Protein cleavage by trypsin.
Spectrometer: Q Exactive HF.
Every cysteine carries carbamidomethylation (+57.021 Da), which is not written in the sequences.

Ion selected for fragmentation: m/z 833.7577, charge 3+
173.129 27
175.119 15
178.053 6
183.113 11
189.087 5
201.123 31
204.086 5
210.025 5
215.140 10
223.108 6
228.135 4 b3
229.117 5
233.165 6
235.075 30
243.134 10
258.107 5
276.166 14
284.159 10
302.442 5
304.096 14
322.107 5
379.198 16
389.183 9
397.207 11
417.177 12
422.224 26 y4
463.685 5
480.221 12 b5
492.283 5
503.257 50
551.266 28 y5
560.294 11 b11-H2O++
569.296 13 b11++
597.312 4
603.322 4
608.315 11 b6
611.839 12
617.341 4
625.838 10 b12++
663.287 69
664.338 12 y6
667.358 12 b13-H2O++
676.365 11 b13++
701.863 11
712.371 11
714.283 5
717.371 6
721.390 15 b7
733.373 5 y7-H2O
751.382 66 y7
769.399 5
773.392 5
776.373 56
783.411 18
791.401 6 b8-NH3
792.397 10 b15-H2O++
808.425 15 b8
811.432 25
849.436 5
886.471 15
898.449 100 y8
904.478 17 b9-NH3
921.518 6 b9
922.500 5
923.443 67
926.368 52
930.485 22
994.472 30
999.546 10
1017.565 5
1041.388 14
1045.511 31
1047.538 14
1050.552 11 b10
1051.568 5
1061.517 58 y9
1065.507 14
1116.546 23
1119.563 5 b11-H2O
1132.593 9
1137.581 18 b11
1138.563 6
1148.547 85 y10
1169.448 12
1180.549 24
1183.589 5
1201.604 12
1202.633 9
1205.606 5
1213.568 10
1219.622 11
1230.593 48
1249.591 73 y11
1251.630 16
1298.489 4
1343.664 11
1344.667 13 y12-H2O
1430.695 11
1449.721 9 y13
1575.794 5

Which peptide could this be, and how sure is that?
* GAVDHKLSLESLTSYFSIESSTK | 99%
Likely co-fragmented peptide: EVGTPHGIILDSVDAAFICPGSSR, charge 3, m/z 833.42; its peaks: y1 175.119, b2 229.117, y5 503.257, y6 663.287, y7 776.373, y8 923.443, y9 994.472, b10 1017.565, y10 1065.507, b11 1132.593, b12 1219.622, b16 1575.794